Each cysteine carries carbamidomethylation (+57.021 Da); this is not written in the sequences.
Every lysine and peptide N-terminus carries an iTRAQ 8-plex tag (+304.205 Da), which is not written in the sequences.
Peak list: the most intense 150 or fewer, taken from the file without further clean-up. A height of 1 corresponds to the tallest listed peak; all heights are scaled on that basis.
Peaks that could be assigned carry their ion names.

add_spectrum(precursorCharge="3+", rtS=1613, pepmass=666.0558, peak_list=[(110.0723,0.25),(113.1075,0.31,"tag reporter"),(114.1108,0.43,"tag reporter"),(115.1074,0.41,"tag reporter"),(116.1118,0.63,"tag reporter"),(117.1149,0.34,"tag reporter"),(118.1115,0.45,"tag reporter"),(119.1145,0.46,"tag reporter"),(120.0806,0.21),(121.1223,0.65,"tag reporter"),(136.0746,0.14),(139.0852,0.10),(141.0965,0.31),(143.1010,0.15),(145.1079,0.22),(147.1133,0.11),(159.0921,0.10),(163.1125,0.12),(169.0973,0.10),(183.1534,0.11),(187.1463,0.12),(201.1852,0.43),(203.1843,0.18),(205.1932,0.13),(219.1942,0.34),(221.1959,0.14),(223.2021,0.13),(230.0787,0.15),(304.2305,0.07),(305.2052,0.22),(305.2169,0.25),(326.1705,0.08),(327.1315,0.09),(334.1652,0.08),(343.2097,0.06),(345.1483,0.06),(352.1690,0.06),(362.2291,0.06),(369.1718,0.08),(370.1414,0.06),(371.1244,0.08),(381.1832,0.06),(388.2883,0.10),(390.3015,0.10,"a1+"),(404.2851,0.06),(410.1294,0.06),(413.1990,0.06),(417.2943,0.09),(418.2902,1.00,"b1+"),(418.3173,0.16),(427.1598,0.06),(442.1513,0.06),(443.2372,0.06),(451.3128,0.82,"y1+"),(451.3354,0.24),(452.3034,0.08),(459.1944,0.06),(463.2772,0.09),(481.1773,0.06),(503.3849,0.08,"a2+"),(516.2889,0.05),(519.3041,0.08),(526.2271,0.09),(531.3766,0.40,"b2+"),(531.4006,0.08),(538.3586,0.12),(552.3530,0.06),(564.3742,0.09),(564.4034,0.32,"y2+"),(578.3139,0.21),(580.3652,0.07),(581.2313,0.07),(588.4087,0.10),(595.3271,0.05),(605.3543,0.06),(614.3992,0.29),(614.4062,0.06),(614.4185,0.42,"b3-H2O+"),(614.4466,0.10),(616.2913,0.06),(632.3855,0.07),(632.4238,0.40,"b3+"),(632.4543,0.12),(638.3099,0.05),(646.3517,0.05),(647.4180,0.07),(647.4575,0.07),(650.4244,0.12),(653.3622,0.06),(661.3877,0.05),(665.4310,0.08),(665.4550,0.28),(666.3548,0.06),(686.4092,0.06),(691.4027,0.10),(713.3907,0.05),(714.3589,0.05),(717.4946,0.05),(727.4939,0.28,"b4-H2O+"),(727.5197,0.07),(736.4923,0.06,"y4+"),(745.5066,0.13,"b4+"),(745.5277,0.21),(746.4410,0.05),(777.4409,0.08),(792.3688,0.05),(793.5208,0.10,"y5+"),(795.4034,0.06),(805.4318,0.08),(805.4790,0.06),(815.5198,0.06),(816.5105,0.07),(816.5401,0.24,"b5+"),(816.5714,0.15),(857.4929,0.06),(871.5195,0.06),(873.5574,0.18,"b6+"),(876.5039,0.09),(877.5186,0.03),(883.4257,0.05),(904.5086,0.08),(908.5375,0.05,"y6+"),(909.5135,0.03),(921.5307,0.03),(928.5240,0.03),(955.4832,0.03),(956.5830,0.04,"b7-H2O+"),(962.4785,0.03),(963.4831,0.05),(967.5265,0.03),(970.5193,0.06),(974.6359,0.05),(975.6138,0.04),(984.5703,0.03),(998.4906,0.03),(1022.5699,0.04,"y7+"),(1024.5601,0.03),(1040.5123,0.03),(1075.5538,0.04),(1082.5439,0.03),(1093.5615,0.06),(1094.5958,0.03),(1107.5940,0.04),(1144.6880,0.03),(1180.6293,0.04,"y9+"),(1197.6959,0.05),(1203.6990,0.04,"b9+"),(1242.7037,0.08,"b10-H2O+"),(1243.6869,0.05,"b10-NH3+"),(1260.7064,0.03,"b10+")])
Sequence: IITLAGTNDGATLK 0.99
Chemical formula: C74[13C]14H154N22[15N]2O27; Calculated mass: 1995.1826 Da; Mass error: -18.5 ppm; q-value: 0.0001; Neutral mass: 1995.146 Da; Residues whose order the peaks leave open: A11-T12

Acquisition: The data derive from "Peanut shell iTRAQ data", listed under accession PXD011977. Sample: Arachis hypogaea. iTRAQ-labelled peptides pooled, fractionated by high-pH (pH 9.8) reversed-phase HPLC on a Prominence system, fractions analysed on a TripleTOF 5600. Digest: trypsin. The instrument in this experiment was TripleTOF 5600.